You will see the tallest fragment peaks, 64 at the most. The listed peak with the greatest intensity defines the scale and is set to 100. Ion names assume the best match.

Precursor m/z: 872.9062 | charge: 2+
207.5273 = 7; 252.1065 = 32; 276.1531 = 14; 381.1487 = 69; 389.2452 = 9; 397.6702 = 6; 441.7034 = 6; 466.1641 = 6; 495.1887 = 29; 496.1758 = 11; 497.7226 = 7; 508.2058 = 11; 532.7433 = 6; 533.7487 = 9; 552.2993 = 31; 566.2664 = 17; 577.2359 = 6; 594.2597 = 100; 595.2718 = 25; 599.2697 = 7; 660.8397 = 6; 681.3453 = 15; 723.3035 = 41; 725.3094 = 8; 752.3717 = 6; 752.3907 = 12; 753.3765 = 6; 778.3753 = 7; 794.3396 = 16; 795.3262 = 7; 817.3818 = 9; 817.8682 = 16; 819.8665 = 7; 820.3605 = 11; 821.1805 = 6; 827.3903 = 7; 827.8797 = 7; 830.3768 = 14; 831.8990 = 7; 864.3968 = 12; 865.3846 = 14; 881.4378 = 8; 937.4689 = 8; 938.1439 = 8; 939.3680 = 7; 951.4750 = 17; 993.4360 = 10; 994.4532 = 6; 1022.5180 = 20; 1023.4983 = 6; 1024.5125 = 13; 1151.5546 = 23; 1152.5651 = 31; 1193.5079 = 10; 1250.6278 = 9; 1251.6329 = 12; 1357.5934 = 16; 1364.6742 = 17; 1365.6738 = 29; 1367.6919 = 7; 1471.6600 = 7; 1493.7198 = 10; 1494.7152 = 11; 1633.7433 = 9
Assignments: 276.1531 is y2+ +EK; 389.2452 is y3+ +I; 552.2993 is y4+ +Y; 681.3453 is y5+ +E; 752.3907 is y6+ +A; 951.4750 is y8+ +AQ; 1022.5180 is y9+ +A; 1151.5546 is y10+ +E; 1250.6278 is y11+ +V; 1364.6742 is y12+ +N; 1493.7198 is y13+ +E; 252.1065 is b2+ +(cam)-GH; 381.1487 is b3+ +E; 495.1887 is b4+ +N; 594.2597 is b5+ +V; 723.3035 is b6+ +E; 794.3396 is b7+ +A; 397.6702 is b7++; 865.3846 is b8+ +A; 993.4360 is b9+ +Q; 532.7433 is b10++ +A; 1193.5079 is b11+ +E; 577.2359 is b5-NH3+; 566.2664 is a5+; 864.3968 is p-NH3++; 1152.5651 is y10+ isotope; 1251.6329 is y11+ isotope; 1494.7152 is y13+ isotope
Sequence: (cam)-GHENVEAAQAEYIEK
Estimated probability: 0.75
Measured neutral mass: 1743.798 Da

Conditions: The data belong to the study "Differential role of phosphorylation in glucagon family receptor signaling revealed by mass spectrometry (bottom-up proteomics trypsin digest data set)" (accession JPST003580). Biological source: Homo sapiens. Digestion of the proteins employed trypsin.